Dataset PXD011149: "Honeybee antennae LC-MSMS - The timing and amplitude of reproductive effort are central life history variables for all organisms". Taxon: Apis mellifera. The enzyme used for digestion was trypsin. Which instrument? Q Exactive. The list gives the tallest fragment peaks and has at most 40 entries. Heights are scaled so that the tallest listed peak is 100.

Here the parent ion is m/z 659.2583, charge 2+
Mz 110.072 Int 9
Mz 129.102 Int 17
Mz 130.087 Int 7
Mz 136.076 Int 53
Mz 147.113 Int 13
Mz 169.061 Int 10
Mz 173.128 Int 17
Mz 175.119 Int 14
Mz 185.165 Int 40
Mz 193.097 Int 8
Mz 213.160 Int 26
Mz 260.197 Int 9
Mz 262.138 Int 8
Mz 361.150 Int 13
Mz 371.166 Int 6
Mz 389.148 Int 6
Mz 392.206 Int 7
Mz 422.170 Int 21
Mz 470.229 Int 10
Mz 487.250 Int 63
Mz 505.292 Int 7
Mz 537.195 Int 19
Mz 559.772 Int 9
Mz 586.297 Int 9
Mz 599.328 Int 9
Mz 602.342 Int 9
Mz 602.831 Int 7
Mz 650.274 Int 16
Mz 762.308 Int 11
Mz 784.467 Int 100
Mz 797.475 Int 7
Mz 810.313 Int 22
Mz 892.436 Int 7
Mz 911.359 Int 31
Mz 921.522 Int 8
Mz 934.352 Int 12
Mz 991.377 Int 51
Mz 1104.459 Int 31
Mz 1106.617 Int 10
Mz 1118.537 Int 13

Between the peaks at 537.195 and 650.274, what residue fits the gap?
The residue mass of leucine or isoleucine (L/I) is 113.084, which matches the gap of 113.079.

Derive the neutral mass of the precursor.
M = (m/z − 1.00728) × 2 = 1316.502 Da.

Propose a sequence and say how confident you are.
EGGYTC(+57.02)LDC(+57.02)DK (confident, 99%)

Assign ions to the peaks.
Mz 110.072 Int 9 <?>
Mz 129.102 Int 17 <y1-H2O>
Mz 130.087 Int 7 <y1-NH3>
Mz 136.076 Int 53 <immonium Y>
Mz 147.113 Int 13 <y1>
Mz 169.061 Int 10 <b2-H2O>
Mz 173.128 Int 17 <?>
Mz 175.119 Int 14 <?>
Mz 185.165 Int 40 <?>
Mz 193.097 Int 8 <?>
Mz 213.160 Int 26 <?>
Mz 260.197 Int 9 <?>
Mz 262.138 Int 8 <y2>
Mz 361.150 Int 13 <?>
Mz 371.166 Int 6 <?>
Mz 389.148 Int 6 <b4-H2O>
Mz 392.206 Int 7 <?>
Mz 422.170 Int 21 <y3>
Mz 470.229 Int 10 <?>
Mz 487.250 Int 63 <?>
Mz 505.292 Int 7 <?>
Mz 537.195 Int 19 <y4>
Mz 559.772 Int 9 <?>
Mz 586.297 Int 9 <?>
Mz 599.328 Int 9 <?>
Mz 602.342 Int 9 <?>
Mz 602.831 Int 7 <?>
Mz 650.274 Int 16 <y5>
Mz 762.308 Int 11 <?>
Mz 784.467 Int 100 <?>
Mz 797.475 Int 7 <?>
Mz 810.313 Int 22 <y6>
Mz 892.436 Int 7 <?>
Mz 911.359 Int 31 <y7>
Mz 921.522 Int 8 <?>
Mz 934.352 Int 12 <?>
Mz 991.377 Int 51 <?>
Mz 1104.459 Int 31 <?>
Mz 1106.617 Int 10 <?>
Mz 1118.537 Int 13 <?>
Further peaks fit a co-eluting peptide: IVIGGDC(+57.02)DPNEK, 2+, precursor 658.81. Ions: b2 213.16, y4 487.25, y6 762.31, y8 934.35, y9 991.38, y10 1104.46